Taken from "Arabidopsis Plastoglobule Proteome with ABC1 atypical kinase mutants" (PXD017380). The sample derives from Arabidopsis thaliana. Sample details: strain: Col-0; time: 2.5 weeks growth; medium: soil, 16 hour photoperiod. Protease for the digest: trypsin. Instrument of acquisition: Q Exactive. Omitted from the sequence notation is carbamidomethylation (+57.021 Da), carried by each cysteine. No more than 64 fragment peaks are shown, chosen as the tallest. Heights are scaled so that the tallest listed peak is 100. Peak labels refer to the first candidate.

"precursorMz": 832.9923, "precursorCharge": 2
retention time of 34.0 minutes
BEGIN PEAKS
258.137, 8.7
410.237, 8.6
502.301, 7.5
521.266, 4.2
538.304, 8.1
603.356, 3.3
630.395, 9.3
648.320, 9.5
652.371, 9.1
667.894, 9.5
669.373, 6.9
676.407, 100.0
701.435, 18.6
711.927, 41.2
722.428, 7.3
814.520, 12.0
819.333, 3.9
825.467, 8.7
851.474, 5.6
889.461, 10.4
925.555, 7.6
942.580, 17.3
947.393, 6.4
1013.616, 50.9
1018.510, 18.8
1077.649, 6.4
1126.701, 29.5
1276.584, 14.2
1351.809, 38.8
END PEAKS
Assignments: y_4 (502.301) | y_5 +K (630.395) | y_6 +A (701.435) | y_7 +I (814.520) | y_8 +Q (942.580) | y_9 +A (1013.616) | y_10 +L (1126.701) | y_12 +PQ (1351.809) | y_12(2+) (676.407) | y_13(2+) +A (711.927) | b_6 (652.371) | b_8 +AQ (851.474) | y_8-NH3 (925.555) | y_12-NH3(2+) (667.894) | PQLAQ internal (538.304)
First choice: LEAPQLAQIAKQVQK 0.99
Modifications: none; Monoisotopic mass: 1663.9621 Da; Error: +4.8 ppm; Cleavages seen: 9 of 14; Protein: ATP synthase subunit delta, chloroplastic (ATPD, Q9SSS9); Organism: Arabidopsis thaliana; Measured neutral mass: 1663.970 Da; Stretches of unproven order: L1-E2, P4-Q5, Q12-K15